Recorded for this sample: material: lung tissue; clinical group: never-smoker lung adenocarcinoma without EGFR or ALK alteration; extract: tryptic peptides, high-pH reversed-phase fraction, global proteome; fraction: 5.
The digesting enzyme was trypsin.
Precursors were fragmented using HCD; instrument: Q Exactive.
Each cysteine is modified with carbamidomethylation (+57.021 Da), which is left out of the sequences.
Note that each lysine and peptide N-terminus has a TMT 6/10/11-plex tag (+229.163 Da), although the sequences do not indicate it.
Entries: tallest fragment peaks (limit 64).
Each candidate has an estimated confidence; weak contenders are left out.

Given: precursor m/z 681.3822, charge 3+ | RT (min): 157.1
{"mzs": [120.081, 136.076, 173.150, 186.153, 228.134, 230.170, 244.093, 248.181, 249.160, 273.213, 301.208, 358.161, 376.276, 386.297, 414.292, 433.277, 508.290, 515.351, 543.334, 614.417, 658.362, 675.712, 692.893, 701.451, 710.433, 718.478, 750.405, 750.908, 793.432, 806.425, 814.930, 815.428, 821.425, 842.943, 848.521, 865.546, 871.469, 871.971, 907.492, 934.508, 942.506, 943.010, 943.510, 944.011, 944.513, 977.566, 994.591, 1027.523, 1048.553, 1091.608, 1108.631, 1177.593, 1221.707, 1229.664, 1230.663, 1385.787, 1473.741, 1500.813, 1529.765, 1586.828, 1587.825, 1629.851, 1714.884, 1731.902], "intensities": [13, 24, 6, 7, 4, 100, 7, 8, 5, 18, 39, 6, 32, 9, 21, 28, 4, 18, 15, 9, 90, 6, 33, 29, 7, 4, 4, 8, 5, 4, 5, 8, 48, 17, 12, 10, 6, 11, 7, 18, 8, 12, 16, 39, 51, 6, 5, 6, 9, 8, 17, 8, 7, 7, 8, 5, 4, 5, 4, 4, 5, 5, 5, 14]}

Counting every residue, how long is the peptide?
Length: 13 residues.

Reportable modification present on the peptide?
No modification to report.

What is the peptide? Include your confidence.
{"AIEDYINEFSVRK": "99%"}

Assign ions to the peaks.
m/z 120.08: imm F
m/z 136.08: imm Y
m/z 228.13: int. IN
m/z 230.17: tag ion
m/z 244.09: int. NE
m/z 273.21: a1
m/z 301.21: b1
m/z 358.16: int. IED
m/z 376.28: y1
m/z 386.30: a2
m/z 414.29: b2
m/z 433.28: y5²⁺
m/z 515.35: y2-NH3
m/z 543.33: b3
m/z 614.42: y3-NH3
m/z 658.36: b4
m/z 675.71: precursor-NH3³⁺
m/z 692.89: y9²⁺
m/z 701.45: y4-NH3
m/z 718.48: y4
m/z 750.41: y10²⁺
m/z 750.91: y10²⁺ isotope
m/z 793.43: a5
m/z 814.93: y11²⁺
m/z 815.43: y11²⁺ isotope
m/z 821.43: b5
m/z 848.52: y5-NH3
m/z 865.55: y5
m/z 871.47: y12²⁺
m/z 871.97: y12²⁺ isotope
m/z 934.51: b6
m/z 977.57: y6-NH3
m/z 994.59: y6
m/z 1048.55: b7
m/z 1091.61: y7-NH3
m/z 1108.63: y7
m/z 1177.59: b8
m/z 1221.71: y8